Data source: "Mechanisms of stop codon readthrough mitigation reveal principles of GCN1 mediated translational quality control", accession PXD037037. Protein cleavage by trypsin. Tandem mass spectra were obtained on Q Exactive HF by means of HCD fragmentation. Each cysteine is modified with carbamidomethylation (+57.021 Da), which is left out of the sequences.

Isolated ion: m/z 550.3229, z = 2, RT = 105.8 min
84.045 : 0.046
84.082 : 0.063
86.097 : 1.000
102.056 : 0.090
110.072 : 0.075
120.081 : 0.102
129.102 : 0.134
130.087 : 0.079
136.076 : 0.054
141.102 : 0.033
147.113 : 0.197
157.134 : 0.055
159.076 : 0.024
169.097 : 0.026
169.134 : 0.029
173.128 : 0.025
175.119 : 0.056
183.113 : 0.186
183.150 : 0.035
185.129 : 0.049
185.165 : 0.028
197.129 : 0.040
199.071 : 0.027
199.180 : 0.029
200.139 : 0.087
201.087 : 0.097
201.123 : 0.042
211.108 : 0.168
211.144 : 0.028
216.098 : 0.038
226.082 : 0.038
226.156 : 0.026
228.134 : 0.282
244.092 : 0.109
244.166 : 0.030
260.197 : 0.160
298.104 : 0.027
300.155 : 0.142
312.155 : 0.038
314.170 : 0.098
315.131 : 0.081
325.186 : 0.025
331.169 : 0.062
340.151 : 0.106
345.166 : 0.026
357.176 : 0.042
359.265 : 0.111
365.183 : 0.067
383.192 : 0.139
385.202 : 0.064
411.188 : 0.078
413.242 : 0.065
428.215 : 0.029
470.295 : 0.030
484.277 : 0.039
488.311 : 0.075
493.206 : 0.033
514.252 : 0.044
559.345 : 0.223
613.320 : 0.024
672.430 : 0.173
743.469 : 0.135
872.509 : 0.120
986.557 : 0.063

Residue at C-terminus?
Lysine (K).

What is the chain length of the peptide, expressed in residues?
Residues: 10.

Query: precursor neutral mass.
1098.631 Da = 2 × (m/z − 1.00728).

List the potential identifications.
LNEAIAEVLK
Confidence in the match: 99%

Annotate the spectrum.
immonium L/I = 86.097, b2 = 228.134, y5 = 559.345, y1 = 147.113, y6 = 672.430, b2-17 = 211.108, y2 = 260.197, AEV internal = 300.155, y7 = 743.469, y1-18 = 129.102, y8 = 872.509, y3 = 359.265, NE internal = 244.092, b3-17 = 340.151, EAI internal = 314.170, EA internal = 201.087, immonium E = 102.056, a2 = 200.139, NEA internal = 315.131, y1-17 = 130.087, b4-17 = 411.188, y4 = 488.311, IAEV internal = 413.242, immonium K-17 = 84.082, y9 = 986.557, AI-28 internal = 157.134, AI internal = 185.129, immonium E-18 = 84.045, b3 = 357.176, NE-18 internal = 226.082, NE-28 internal = 216.098, y4-18 = 470.295, b4 = 428.215

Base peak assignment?
It is immonium L/I at m/z 86.097: the immonium ion of leucine or isoleucine.

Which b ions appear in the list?
b2, b3 and b4.

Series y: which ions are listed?
y1, y2, y3, y4, y5, y6, y7, y8 and y9.

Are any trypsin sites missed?
No site was missed.